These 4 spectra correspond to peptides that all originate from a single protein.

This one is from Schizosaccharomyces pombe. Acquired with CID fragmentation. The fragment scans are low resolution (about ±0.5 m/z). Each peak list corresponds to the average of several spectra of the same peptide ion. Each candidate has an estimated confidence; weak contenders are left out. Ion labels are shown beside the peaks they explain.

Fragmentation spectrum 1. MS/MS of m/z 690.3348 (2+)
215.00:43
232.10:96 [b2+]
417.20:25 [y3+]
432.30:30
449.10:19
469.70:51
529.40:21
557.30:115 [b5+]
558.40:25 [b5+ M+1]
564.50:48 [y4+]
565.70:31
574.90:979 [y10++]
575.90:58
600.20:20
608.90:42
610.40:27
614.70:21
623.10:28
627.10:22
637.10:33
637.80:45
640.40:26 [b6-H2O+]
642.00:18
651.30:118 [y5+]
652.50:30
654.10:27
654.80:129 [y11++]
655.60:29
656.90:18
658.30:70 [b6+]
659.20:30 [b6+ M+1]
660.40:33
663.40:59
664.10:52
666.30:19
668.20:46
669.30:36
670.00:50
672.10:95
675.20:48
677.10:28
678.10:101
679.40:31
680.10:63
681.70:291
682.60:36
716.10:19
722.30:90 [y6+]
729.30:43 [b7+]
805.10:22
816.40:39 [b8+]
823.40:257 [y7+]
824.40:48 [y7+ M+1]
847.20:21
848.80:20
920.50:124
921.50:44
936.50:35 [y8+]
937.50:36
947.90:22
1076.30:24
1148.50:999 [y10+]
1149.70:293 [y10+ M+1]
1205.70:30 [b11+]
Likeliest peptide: AC(+57.02)PDITASFIER (prob. 0.99)

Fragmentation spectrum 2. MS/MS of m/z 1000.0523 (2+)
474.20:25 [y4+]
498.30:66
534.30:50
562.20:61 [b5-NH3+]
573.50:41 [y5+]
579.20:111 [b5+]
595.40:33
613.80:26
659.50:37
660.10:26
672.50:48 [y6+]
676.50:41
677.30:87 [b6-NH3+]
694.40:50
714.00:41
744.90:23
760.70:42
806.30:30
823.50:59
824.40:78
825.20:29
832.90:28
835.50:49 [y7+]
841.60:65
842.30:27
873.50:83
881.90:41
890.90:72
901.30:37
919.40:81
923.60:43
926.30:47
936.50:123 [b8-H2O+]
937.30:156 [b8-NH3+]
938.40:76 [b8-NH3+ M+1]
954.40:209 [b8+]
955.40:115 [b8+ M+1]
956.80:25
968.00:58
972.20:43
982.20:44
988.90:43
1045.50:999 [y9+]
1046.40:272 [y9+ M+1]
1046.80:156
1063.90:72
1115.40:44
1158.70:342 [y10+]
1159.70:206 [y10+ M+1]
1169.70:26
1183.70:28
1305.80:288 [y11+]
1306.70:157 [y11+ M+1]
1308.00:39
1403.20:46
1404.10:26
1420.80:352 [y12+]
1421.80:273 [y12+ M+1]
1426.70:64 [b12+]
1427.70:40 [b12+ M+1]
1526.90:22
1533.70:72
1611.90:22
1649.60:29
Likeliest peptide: FGM(+15.99)NLDFLPLYVVIITK (prob. 0.99)

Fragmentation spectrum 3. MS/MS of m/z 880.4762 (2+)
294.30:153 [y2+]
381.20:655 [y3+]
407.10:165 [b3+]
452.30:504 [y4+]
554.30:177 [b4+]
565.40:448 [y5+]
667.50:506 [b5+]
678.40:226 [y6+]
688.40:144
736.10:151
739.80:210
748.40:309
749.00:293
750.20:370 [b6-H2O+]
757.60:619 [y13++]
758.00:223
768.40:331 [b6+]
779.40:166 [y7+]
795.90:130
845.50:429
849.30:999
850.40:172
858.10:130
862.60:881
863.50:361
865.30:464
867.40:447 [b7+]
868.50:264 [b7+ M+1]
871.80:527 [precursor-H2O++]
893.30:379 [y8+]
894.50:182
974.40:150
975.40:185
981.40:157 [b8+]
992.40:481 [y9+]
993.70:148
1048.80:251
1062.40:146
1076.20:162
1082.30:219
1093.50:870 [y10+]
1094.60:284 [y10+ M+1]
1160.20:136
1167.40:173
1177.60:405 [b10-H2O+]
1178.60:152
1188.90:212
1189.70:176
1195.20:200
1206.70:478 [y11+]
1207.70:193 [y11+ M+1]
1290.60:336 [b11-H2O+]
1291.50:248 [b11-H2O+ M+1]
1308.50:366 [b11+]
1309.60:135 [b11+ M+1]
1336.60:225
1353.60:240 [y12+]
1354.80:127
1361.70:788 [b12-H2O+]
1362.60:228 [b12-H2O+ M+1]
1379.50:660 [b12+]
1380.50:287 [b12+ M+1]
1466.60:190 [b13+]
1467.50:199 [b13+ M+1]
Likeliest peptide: FVC(+57.02)FLTVNTLLASFK (prob. 0.99)

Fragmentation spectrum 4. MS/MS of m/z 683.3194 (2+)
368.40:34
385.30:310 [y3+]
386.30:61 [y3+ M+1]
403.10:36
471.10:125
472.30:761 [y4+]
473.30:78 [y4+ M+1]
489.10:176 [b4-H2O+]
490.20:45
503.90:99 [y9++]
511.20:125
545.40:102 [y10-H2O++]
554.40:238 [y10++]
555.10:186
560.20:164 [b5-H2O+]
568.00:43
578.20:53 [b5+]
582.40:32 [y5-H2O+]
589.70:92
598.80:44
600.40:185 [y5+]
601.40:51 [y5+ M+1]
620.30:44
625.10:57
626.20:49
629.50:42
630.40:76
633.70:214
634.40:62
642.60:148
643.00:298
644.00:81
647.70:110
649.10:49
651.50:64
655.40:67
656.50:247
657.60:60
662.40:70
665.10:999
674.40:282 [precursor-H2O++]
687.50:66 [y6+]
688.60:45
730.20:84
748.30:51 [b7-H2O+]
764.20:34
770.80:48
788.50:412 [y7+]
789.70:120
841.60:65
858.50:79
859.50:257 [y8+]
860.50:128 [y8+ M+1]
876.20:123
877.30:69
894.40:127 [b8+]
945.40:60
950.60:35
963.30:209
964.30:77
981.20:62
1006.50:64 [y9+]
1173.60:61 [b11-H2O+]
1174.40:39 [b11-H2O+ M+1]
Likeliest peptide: EETM(+15.99)ATSQSPIR (prob. 0.99)

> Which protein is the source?
Uncharacterized protein C14G10.02 (SPCC14G10.02, O74415).